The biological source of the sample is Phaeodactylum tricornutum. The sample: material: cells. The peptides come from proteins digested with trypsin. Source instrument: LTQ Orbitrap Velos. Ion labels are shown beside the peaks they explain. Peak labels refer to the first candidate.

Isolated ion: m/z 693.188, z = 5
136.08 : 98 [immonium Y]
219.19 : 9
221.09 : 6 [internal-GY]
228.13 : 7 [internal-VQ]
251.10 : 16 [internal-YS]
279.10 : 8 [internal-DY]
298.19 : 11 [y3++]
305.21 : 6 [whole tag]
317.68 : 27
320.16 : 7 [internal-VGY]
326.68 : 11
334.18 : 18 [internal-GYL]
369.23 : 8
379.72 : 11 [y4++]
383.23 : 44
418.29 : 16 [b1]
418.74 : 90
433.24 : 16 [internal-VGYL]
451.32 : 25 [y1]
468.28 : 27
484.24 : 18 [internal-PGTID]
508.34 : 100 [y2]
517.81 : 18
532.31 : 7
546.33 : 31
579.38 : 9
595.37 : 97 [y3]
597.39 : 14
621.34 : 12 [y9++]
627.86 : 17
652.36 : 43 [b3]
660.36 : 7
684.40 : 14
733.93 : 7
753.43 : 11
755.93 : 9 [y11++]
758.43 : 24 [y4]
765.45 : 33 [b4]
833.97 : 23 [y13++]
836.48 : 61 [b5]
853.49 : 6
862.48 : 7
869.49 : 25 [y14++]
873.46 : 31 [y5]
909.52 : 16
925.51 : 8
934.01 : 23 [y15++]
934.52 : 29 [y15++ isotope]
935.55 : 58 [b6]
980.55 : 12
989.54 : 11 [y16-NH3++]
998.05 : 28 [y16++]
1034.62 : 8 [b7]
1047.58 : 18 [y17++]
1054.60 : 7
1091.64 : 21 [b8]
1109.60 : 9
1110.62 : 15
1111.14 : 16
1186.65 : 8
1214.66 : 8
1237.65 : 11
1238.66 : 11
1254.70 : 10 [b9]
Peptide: [iTRAQ8plex]-ISM[Oxidation]LAVVGYLVQEAGVRLPGTIDYSGK[iTRAQ8plex] selected as M+1 (very likely, 90%)
Share of listed intensity explained: 66% | Bond coverage: 20 of 26